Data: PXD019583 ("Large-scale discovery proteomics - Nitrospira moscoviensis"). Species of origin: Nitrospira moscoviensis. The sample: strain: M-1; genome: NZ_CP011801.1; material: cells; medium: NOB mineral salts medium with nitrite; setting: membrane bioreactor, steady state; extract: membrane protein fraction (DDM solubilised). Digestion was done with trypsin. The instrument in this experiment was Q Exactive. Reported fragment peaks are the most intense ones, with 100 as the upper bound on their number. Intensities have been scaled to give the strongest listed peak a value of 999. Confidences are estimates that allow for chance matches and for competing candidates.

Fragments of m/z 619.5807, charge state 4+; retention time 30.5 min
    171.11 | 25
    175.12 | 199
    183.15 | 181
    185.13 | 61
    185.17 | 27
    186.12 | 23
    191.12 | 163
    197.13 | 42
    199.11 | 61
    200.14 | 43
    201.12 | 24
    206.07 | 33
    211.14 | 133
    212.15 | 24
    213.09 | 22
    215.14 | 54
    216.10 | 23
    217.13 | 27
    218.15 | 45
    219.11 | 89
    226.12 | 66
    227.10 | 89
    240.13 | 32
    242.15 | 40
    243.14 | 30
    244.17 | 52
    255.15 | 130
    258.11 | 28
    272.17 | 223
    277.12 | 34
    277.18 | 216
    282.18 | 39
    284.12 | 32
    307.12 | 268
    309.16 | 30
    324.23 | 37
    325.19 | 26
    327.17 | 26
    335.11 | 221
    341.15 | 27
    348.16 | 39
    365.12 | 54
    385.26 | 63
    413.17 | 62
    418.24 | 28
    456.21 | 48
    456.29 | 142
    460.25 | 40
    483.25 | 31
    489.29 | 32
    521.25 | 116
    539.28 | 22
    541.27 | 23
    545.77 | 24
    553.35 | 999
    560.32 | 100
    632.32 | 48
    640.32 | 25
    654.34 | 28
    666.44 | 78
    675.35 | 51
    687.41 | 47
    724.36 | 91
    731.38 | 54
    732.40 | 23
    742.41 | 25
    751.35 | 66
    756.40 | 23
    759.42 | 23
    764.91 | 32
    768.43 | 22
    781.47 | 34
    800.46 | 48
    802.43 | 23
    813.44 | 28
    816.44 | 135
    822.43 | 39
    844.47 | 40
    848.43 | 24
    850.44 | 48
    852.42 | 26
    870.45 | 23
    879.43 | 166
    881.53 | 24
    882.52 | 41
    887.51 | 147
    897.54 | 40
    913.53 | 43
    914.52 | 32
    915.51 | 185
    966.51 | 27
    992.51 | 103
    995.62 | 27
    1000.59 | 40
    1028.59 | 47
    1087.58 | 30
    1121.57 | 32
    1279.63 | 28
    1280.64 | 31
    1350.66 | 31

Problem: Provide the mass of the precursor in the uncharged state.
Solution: M = (m/z − 1.00728) × 4 = 2474.294 Da.

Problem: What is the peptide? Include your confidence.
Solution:
* AIVDRFNVIPAGTELGFDAAKDR | confident, 99%

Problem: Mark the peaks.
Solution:
175.12,y(1)
915.51,b(8)
879.43,y(8)
887.51,a(8)
816.44,b(7)
992.51,y(9)
560.32,y(5)
724.36,y(14)++
226.12,PAG internal
185.13,b(2)
731.38,y(20)+++
675.35,y(6)
456.21,PAGTE internal
1028.59,b(9)
1000.59,a(9)
282.18,IPA internal
489.29,y(4)
1121.57,y(10)
1350.66,y(13)
1280.64,y(12) M+1
483.25,y(14)+++
418.24,y(3)
1279.63,y(12)
258.11,DAA internal
327.17,PAGT internal
742.41,b(14)++
640.32,y(12)++

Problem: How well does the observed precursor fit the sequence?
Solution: The theoretical value, m/z 619.5802, yields a relative error of +0.8 ppm.

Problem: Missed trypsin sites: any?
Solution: Cleavage did not occur after R5 and K21; the total is 2.

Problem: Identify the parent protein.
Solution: Glucose-1-phosphate adenylyltransferase (glgC3, A0A0K2GHD2), residues 369 to 391.